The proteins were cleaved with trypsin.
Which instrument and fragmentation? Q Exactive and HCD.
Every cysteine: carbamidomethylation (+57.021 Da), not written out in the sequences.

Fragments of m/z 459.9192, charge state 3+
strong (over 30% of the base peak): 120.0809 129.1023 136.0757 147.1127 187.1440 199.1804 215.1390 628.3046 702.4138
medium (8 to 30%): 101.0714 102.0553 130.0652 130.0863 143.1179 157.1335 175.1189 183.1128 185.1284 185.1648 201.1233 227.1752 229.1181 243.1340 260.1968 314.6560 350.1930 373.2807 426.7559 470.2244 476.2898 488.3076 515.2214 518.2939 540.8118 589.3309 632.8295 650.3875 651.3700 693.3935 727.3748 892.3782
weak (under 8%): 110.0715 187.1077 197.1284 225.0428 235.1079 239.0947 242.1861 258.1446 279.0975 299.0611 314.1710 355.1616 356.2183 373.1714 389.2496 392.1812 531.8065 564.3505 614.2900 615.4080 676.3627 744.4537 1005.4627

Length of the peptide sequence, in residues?
11 residues long.

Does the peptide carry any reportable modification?
Yes. Mods: deamidation on N8.

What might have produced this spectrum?
LNREDVYN(+0.98)ILK
P(correct): 99%

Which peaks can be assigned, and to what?
102.06,imm(E)
129.10,y1-18
130.09,y1-17
136.08,imm(Y)
147.11,y1
187.14,y3^2
242.19,y2-18
260.20,y2
314.66,b5^2
373.28,y3
392.18,internal YN(+0.98)I
488.31,y4
515.22,internal NRED
628.30,b5
632.83,y10^2
651.37,y5
727.37,b6
1005.46,b8

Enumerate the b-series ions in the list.
b5, b6 and b8.

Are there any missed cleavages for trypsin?
The enzyme failed to cut after R3, giving a count of 1.

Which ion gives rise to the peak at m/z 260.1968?
For m/z 260.1968, the assignment is y2: the last 2 residues (LK), charge 1+.

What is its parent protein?
Iron-containing alcohol dehydrogenase (Cthe_0101, A3DBL3, Acetivibrio thermocellus), residues 376 to 386.